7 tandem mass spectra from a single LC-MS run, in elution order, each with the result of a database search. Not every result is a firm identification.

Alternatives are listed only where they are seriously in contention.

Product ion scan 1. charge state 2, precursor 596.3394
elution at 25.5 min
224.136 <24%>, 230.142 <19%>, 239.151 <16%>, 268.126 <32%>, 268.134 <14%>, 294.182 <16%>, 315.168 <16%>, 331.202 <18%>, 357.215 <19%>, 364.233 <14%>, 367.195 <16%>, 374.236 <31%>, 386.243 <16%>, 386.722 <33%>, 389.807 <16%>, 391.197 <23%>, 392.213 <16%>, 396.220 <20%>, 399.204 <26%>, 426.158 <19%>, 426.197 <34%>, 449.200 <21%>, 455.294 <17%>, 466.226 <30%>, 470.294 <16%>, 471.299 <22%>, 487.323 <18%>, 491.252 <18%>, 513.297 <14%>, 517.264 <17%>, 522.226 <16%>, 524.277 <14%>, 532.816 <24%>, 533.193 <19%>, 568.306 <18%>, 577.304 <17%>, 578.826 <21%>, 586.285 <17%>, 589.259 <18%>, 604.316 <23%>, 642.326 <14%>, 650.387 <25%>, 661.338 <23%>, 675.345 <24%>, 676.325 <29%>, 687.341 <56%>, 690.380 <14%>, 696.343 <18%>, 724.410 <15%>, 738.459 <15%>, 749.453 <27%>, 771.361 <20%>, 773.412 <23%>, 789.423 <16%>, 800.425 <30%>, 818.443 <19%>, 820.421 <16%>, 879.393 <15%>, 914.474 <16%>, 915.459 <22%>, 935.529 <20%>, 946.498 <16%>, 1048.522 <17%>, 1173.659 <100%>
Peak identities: y3 = 374.236, y4 = 487.323, y5 = 650.387, y6 = 749.453, y8 = 935.529, b7 = 818.443, y3-NH3 = 357.215, y4-NH3 = 470.294, b2-H2O = 239.151, b4-NH3 = 426.197, b5-H2O = 524.277, b6-H2O = 687.341, b7-H2O = 800.425, b8-H2O = 914.474, b8-NH3 = 915.459, int(KGE) = 315.168, int(YIN) = 391.197, int(GEVY) = 449.200
Leading candidate: QKGEVYINLK (99%)
Formula: C54H90N14O16
Bonds covered: 5 of 9

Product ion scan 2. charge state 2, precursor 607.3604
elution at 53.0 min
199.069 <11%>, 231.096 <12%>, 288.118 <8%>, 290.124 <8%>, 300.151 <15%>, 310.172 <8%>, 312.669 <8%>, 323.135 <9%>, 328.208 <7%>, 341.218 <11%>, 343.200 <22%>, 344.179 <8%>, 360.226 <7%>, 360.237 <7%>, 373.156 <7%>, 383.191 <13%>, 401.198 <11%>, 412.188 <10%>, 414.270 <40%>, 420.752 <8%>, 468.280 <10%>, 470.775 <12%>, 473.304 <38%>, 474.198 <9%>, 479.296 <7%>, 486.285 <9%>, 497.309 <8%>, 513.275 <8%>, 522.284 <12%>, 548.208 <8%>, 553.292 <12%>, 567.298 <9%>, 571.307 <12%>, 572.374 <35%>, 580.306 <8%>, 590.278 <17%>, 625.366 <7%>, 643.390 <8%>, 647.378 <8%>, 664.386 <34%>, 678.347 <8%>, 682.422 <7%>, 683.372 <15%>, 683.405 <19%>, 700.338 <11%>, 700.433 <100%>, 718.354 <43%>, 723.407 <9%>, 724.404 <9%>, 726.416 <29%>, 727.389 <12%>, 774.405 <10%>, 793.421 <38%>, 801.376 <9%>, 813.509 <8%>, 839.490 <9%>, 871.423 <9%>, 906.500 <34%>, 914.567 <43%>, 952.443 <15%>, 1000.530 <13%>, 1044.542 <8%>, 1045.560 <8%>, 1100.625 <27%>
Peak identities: y3 = 360.226, y4 = 473.304, y5 = 572.374, y6 = 700.433, y7 = 813.509, y8 = 914.567, y10 = 1100.625, b3 = 300.151, b4 = 401.198, y3-NH3 = 343.200, y6-NH3 = 683.405, b4-H2O = 383.191, b7-H2O = 723.407, int(GET) = 288.118, int(IQV) = 341.218, int(ETI) = 344.179
Leading candidate: IGETIQVLVNK (99%)
Formula: C54H96N14O17
Bonds covered: 7 of 10

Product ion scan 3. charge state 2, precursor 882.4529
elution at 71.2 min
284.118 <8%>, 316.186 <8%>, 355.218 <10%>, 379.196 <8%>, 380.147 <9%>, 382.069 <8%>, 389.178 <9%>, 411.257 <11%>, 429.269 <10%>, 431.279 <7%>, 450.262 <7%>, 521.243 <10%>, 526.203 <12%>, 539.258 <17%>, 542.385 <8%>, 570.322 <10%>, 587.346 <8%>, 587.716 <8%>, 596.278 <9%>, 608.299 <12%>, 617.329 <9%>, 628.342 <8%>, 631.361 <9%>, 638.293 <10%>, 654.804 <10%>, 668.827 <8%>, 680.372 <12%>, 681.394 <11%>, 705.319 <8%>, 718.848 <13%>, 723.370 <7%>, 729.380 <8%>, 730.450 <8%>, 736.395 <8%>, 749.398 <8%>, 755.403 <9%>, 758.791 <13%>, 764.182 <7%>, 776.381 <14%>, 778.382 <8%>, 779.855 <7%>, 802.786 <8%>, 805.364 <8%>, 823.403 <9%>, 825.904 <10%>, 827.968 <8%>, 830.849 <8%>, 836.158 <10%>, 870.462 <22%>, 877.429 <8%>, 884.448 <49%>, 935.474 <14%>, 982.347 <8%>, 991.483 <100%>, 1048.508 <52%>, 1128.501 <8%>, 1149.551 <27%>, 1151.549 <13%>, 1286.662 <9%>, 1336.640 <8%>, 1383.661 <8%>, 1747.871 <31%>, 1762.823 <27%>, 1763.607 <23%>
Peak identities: y9 = 991.483, y10 = 1048.508, y11 = 1149.551, y13²⁺ = 718.848, y15²⁺ = 825.904, b4 = 429.269, b8 = 870.462, b4-H2O = 411.257, b7-H2O = 755.403, int(TIT) = 316.186
Leading candidate: ITITWTGPPTDVSGYR (90%)
Formula: C80H122N20O25
Bonds covered: 7 of 15

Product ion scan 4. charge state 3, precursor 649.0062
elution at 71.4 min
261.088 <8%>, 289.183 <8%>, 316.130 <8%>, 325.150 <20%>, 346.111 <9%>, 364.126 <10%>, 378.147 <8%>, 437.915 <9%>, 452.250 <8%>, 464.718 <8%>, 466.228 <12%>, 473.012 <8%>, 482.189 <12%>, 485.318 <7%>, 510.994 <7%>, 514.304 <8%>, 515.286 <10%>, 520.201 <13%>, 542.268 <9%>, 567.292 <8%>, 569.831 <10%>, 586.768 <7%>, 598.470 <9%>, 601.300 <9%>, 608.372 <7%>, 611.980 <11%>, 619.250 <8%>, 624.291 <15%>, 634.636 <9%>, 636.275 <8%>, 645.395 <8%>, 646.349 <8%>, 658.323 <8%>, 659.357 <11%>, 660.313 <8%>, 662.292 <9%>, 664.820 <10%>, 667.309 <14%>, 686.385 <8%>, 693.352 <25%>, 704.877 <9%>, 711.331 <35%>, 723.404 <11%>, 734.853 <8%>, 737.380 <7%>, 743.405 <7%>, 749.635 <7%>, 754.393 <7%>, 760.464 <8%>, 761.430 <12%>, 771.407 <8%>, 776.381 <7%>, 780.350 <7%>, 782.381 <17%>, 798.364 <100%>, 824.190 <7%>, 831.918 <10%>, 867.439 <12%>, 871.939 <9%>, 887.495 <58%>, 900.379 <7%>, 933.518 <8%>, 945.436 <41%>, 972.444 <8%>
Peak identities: y3 = 289.183, y4 = 452.250, y6 = 624.291, y7 = 711.331, y8 = 798.364, y9 = 945.436, y12²⁺ = 660.313, b8 = 887.495, y8-H2O = 780.350, b6-H2O = 608.372
Leading candidate: LVAVKDFNLFSSDGYAAK (90%)
Formula: C90H137N21O27
Bonds covered: 8 of 17

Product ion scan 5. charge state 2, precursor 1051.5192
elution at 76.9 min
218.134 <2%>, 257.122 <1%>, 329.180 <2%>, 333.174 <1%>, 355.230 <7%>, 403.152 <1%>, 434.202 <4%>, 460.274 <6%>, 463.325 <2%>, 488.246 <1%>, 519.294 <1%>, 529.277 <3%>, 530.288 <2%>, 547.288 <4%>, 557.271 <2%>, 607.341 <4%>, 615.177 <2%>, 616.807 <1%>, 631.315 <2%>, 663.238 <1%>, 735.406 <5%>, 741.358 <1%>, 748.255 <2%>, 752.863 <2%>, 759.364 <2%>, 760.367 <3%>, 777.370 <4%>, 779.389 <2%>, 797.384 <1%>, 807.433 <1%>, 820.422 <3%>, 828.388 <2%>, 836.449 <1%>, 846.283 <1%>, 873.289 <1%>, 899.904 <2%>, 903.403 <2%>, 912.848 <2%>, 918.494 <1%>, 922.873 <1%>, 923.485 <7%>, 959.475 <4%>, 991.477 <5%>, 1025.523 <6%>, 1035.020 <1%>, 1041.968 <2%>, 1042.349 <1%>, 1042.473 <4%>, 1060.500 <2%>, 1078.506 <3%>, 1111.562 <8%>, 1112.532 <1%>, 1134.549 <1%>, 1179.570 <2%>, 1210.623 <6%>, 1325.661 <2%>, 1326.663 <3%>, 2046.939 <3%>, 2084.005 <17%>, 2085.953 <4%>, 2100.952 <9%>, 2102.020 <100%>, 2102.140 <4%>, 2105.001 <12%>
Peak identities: y4 = 460.274, y5 = 607.341, y6 = 735.406, y7 = 836.449, y8 = 923.485, y10 = 1111.562, y11 = 1210.623, y12 = 1325.661, b4 = 434.202, b5 = 547.288, b7 = 777.370, b9 = 991.477, b10 = 1078.506, b11 = 1179.570, y3-H2O = 329.180, b5-H2O = 529.277, b6-NH3 = 631.315, b7-H2O = 759.364, b10-H2O = 1060.500, a5 = 519.294, prec = 2102.020, y12 M+1 = 1326.663
Leading candidate: GQFTLTEDVSTSTQFLEAK (50%); alternatively GQFTLTEDVSTSTQFIEAK (50%)

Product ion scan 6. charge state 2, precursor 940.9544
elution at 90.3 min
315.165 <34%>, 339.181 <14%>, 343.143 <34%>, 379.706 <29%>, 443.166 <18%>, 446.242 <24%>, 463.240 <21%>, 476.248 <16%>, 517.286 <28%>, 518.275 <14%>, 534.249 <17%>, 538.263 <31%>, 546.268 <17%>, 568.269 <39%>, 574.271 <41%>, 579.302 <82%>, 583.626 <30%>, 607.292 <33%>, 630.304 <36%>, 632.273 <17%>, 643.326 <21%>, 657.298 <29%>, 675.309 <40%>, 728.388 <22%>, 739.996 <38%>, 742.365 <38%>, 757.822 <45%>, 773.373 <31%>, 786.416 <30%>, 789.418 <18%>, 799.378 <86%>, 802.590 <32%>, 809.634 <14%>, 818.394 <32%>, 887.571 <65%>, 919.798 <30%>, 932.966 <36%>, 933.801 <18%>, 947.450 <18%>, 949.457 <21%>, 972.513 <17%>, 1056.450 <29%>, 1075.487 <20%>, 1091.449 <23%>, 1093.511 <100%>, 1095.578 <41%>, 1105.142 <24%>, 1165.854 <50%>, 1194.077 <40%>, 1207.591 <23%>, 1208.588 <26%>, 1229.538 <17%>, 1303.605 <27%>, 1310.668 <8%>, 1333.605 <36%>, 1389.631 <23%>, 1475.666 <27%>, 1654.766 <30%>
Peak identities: y5 = 579.302, y6 = 742.365, y7 = 799.378, y9 = 1093.511, b3 = 315.165, b5 = 574.271, b6 = 675.309, y14-H2O²⁺ = 818.394, b6-H2O = 657.298, a5 = 546.268
Leading candidate: INSMQTIFFGYGPMFK (90%)
Formula: C89H129N19O22S2
Bonds covered: 7 of 15

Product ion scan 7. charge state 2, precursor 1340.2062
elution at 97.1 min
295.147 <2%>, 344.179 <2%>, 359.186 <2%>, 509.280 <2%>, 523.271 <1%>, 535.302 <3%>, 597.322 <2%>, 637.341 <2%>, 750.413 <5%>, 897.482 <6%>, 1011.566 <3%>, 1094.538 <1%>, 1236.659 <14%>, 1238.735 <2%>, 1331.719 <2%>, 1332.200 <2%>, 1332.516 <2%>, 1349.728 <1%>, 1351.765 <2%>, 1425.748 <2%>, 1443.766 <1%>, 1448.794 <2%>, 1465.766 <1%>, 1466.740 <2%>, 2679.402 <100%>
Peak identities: y6 = 750.413, y7 = 897.482, y10 = 1236.659, y11 = 1349.728, y12 = 1448.794, b3 = 344.179, b14 = 1443.766, b6-H2O = 597.322, b14-H2O = 1425.748, prec-NH3²⁺ = 1331.719, prec = 2679.402
Leading candidate: LETATVGDETTIVLPELFPLTTYR (90%)
Formula: C122H195N27O40
Bonds covered: 6 of 23

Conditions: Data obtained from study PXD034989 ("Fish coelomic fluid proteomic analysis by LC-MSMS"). Digest: trypsin. Tandem mass spectra were obtained on timsTOF Pro.